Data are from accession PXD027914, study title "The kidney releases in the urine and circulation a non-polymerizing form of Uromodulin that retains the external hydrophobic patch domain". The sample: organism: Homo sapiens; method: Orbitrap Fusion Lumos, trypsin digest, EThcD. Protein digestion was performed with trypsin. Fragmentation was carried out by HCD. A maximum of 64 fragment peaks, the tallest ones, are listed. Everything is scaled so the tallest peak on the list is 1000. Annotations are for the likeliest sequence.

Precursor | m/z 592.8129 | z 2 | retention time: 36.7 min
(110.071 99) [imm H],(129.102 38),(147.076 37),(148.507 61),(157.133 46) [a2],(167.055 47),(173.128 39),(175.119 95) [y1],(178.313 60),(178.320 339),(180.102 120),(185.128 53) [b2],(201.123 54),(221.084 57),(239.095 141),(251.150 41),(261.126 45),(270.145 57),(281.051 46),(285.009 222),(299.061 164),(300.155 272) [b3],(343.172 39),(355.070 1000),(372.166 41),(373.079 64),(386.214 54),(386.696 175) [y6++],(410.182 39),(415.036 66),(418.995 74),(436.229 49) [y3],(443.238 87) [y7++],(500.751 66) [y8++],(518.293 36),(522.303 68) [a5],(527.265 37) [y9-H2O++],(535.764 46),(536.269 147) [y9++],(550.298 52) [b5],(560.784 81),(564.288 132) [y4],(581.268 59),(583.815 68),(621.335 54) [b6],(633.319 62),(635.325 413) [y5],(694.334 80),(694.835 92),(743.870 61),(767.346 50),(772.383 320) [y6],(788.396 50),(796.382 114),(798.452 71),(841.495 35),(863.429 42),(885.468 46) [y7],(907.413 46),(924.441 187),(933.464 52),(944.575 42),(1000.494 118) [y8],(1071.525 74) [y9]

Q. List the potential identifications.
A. {"LADLHAQFNR": "99%"}

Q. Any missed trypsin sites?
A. Count: 0.

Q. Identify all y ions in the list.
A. y1, y3, y4, y5, y6, y7, y8 and y9.

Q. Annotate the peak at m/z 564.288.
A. Peak at m/z 564.288, assigned y4: the last 4 residues (QFNR), charge 1+.

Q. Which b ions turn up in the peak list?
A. b2, b3, b5 and b6.